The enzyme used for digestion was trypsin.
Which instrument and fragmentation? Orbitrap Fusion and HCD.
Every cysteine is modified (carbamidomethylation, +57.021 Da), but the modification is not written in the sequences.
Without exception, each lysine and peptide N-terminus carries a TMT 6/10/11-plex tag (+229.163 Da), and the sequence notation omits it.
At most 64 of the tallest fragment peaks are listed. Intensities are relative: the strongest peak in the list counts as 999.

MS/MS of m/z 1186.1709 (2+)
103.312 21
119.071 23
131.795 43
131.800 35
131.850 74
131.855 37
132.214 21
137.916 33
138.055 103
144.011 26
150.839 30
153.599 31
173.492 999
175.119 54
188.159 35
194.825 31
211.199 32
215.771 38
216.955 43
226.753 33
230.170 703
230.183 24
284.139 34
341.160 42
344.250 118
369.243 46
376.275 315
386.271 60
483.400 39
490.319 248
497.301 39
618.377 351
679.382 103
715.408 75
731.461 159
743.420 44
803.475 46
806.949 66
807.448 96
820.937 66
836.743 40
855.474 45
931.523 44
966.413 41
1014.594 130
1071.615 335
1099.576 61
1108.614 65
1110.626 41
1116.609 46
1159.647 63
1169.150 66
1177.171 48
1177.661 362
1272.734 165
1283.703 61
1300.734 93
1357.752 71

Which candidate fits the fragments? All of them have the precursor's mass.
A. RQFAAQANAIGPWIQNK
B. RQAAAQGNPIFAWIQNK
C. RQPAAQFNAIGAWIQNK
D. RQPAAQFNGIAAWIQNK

A (RQFAAQANAIGPWIQNK).

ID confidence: 99%
Fragment matches: 230.170 [tag ion], 284.139 [PW internal], 341.160 [GPW internal], 376.275 [y1+], 386.271 [b1+], 490.319 [y2+], 497.301 [b2-NH3+], 618.377 [y3+], 679.382 [b11++], 715.408 [b4-NH3+], 731.461 [y4+], 803.475 [b5+], 931.523 [b6+], 1014.594 [y6+], 1071.615 [y7+], 1099.576 [b8-NH3+], 1116.609 [b8+], 1177.171 [precursor-H2O++], 1177.661 [precursor-NH3++], 1272.734 [a10+], 1283.703 [b10-NH3+], 1300.734 [b10+], 1357.752 [b11+]